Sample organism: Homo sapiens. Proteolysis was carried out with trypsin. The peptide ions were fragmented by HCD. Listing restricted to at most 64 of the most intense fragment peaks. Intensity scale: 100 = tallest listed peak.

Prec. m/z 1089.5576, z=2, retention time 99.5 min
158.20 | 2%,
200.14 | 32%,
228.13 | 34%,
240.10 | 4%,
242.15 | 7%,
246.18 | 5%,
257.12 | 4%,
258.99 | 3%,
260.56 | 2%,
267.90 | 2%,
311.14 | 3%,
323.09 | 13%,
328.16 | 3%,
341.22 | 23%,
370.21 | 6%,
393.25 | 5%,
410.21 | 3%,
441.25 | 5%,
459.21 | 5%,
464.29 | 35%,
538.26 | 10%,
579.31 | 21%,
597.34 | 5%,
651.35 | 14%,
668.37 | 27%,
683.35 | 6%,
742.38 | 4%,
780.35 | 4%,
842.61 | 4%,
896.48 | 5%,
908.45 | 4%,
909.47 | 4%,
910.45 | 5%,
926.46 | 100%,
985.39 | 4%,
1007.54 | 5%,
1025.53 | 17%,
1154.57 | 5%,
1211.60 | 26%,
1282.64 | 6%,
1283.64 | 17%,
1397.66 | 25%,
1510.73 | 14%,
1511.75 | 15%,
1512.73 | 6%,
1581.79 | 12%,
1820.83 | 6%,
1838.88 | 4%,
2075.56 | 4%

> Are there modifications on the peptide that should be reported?
Yes. On the peptide: deamidation on N16.

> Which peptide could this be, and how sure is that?
NIIQQAIDAGEVPSYN(deam)AFVK (confident, 99%)

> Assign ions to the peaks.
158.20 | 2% [none],
200.14 | 32% [a2],
228.13 | 34% [b2],
240.10 | 4% [none],
242.15 | 7% [IQ internal],
246.18 | 5% [y2],
257.12 | 4% [QQ internal],
258.99 | 3% [none],
260.56 | 2% [none],
267.90 | 2% [none],
311.14 | 3% [none],
323.09 | 13% [none],
328.16 | 3% [QQA internal],
341.22 | 23% [b3],
370.21 | 6% [IQQ internal],
393.25 | 5% [y3],
410.21 | 3% [none],
441.25 | 5% [IQQA internal],
459.21 | 5% [none],
464.29 | 35% [y4],
538.26 | 10% [none],
579.31 | 21% [y5],
597.34 | 5% [b5],
651.35 | 14% [b6-NH3],
668.37 | 27% [b6],
683.35 | 6% [none],
742.38 | 4% [y6],
780.35 | 4% [none],
842.61 | 4% [none],
896.48 | 5% [b8],
908.45 | 4% [y8-H2O],
909.47 | 4% [none],
910.45 | 5% [y17-H2O++],
926.46 | 100% [y8],
985.39 | 4% [none],
1007.54 | 5% [y9-H2O],
1025.53 | 17% [y9],
1154.57 | 5% [y10],
1211.60 | 26% [y11],
1282.64 | 6% [y12],
1283.64 | 17% [none],
1397.66 | 25% [y13],
1510.73 | 14% [y14],
1511.75 | 15% [none],
1512.73 | 6% [none],
1581.79 | 12% [y15],
1820.83 | 6% [none],
1838.88 | 4% [none],
2075.56 | 4% [none]

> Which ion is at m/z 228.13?
The annotation at m/z 228.13 is b2, which stands for the first 2 residues (NI), charge 1+.

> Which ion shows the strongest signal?
Identity of m/z 926.46: y8 - the last 8 residues (PSYNAFVK), charge 1+.

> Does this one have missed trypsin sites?
Missed cleavages: none.

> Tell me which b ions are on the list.
b2, b3, b5, b6 and b8.